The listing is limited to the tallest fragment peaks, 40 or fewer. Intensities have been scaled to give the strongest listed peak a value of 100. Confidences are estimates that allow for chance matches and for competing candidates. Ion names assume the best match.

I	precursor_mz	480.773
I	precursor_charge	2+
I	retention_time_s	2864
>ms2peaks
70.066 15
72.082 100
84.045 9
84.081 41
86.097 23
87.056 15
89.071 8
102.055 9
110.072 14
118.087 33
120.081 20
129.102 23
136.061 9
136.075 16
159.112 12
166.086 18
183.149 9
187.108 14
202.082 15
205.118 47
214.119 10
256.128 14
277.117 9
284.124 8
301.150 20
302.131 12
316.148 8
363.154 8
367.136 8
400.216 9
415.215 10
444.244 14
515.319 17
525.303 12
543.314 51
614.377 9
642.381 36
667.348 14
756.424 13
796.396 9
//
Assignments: y(1) +V (118.087); y(2) +S (205.118); b(4) (444.244); b(5) +V (543.314); b(6) +V (642.381); b(7) +N (756.424); y(2)-H2O (187.108); y(3)-H2O (301.150); y(3)-NH3 (302.131); y(4)-H2O (400.216); b(5)-H2O (525.303); a(5) (515.319); internal-NS (202.082); internal-VN (214.119); internal-TDV (316.148); internal-TDVV (415.215); imm(V) (72.082); imm(K-NH3) (84.081); imm(N) (87.056)
Putative peptide: KTDVVVNSV
Estimated probability: 0.99
PTMs: none
Formula: C41H73N11O15
Monoisotopic mass: 959.5288 Da
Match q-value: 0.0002
Source protein: Protein mono-ADP-ribosyltransferase PARP14 (PARP14, Q460N5)
Protein positions: 1027-1035
Species: Homo sapiens
Order not fixed by the main ion series: K1-V4

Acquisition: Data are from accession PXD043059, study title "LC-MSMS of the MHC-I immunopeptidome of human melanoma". The origin of the sample is Homo sapiens. Recorded for this sample: extract: MHC class I immunoprecipitated peptides. Take into account that no protease digestion was applied to these peptides. Instrument of acquisition: orbitrap.